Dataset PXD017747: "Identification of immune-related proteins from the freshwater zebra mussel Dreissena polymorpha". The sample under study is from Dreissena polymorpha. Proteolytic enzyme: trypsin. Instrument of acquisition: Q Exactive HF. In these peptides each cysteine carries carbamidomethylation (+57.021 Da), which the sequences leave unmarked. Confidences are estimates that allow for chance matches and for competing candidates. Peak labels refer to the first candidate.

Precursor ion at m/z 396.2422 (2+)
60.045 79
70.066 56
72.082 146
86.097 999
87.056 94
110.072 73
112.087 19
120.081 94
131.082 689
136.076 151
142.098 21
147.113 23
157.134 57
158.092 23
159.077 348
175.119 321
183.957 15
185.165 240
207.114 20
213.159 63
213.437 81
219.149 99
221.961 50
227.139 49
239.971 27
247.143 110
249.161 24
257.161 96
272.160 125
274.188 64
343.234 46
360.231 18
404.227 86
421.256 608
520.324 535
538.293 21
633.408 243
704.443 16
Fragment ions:
175.119,y1
274.188,y2
421.256,y3
520.324,y4
633.408,y5
704.443,y6
159.077,b2
272.160,b3
158.092,y1-NH3
257.161,y2-NH3
404.227,y3-NH3
60.045,a1
131.082,a2
185.165,int(LV-CO)
213.159,int(LV)
219.149,int(VF-CO)
247.143,int(VF)
360.231,int(LVF)
72.082,immonium V
86.097,immonium L/I
112.087,immonium R-NH3
120.081,immonium F
Peptide matches:
#1 SALVFVR	99%
Formula: C37H62N10O9
Calculated mass: 790.4701 Da
Precursor mass error: -0.3 ppm
Share of listed intensity explained: 86%
Backbone bonds with an ion: 6 of 6
Protein: VWFD domain-containing protein (DPMN_057009, A0A9D4HU52)
Species: Dreissena polymorpha